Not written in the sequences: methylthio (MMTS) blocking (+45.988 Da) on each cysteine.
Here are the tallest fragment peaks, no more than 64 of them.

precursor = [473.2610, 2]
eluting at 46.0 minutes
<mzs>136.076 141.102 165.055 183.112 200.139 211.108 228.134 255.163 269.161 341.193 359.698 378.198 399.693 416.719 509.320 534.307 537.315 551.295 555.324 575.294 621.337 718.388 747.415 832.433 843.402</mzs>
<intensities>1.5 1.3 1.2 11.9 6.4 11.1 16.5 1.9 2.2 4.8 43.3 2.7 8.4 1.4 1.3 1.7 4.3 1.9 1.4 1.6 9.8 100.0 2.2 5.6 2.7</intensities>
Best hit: LNPSRPVY [0.99]
Chemical formula: C43H68N12O12 | Calculated mass: 944.5080 Da | Intensity explained: 86% | Bonds covered: 5 of 7 | Precursor neutral mass: 944.507 Da | Cleavage: one end was not made by the enzyme | Order taken from the database: P6-Y8
Ions assigned: 136.076 -> imm(Y) | 200.139 -> a2 | 211.108 -> b2-NH3 | 228.134 -> b2 | 341.193 -> int. PSR | 359.698 -> y6^2 | 378.198 -> y3 | 416.719 -> y7^2 | 534.307 -> y4 | 537.315 -> int. PSRPV | 551.295 -> b5-NH3 | 621.337 -> y5 | 718.388 -> y6 | 747.415 -> b7-NH3 | 832.433 -> y7

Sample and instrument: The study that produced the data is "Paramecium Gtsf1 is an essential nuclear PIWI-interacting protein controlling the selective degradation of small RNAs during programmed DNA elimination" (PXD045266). The sample analysed here came from Paramecium triaurelia. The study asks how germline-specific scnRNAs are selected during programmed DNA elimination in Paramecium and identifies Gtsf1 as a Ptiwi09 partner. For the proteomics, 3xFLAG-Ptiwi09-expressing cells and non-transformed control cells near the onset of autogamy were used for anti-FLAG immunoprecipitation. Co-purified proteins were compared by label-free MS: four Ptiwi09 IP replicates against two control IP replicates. Sample details: strain: 51; material: whole cells; time: about 1.5 h before onset of autogamy; extract: anti-FLAG immunoprecipitation. Peptides were produced with trypsin as the protease. Spectra were acquired on LTQ Orbitrap Elite.